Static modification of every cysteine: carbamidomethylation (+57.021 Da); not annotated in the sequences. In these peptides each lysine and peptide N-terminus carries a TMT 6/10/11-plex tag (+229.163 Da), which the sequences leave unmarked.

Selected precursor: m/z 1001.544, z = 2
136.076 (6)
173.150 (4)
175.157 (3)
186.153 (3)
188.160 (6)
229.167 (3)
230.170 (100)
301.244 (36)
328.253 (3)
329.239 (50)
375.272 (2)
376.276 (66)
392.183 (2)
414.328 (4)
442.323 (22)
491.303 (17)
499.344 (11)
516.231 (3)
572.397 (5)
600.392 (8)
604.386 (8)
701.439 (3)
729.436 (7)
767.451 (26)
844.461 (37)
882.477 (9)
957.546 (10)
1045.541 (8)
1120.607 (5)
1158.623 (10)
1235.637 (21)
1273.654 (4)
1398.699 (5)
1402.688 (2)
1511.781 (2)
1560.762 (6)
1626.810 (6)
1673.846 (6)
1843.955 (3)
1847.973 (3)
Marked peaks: 376.276 is y1, 491.303 is y2, 604.386 is y3, 767.451 is y4, 882.477 is y5, 1045.541 is y6, 1158.623 is y7, 1273.654 is y8, 1402.688 is y9, 1560.762 is y11, 1673.846 is y12, 329.239 is b1, 442.323 is b2, 499.344 is b3, 600.392 is b4, 729.436 is b5, 844.461 is b6, 957.546 is b7, 1120.607 is b8, 1235.637 is b9, 1398.699 is b10, 1511.781 is b11, 1626.810 is b12, 301.244 is a1, 414.328 is a2, 572.397 is a4, 701.439 is a5, 392.183 is internal-DLY, 136.076 is imm(Y), 230.170 is tag ion
Candidate: VLGTEDLYDYIDK
P(correct): 0.99
Elemental formula: C86[13C]8H146N16[15N]2O29
Share of listed intensity explained: 94%
Bond coverage: 12 of 12
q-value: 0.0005
Protein's organism: Homo sapiens
Order taken from the database: none

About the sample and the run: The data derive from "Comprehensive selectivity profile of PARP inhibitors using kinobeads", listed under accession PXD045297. Sample from Homo sapiens. The sample: material: lysate mix of HEK293, K-562, HepG2 cells and placenta; method: kinobeads pull-down, TMT labelled. The peptides result from digestion with trypsin.